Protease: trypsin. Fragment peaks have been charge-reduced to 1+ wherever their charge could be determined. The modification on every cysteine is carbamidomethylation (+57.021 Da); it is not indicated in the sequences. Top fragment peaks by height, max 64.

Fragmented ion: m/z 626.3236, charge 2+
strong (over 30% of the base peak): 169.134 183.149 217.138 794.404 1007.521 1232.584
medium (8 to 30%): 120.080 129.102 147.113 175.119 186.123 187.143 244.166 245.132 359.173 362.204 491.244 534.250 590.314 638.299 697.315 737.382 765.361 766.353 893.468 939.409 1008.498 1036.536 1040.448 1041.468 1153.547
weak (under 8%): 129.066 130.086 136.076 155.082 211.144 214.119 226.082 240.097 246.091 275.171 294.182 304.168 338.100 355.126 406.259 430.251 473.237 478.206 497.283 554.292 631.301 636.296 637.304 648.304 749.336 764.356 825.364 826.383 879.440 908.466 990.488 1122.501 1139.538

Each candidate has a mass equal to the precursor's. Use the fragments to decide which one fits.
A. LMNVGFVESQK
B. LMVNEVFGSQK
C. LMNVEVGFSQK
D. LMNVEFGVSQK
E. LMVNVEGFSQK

LMNVGFVESQK, labeled A. Per candidate, the matched b and y ions number 11 for A, 6 for B, 8 for C, 8 for D and 6 for E.

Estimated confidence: almost certain
Marked peaks: 147.113 is y1; 275.171 is y2; 362.204 is y3; 491.244 is y4; 590.314 is y5; 737.382 is y6; 794.404 is y7; 893.468 is y8; 1007.521 is y9; 245.132 is b2; 359.173 is b3; 129.102 is y1-H2O; 130.086 is y1-NH3; 473.237 is y4-H2O; 990.488 is y9-NH3; 217.138 is a2; 186.123 is int(NV-CO); 214.119 is int(NV); 246.091 is int(MN); 120.080 is Imm-F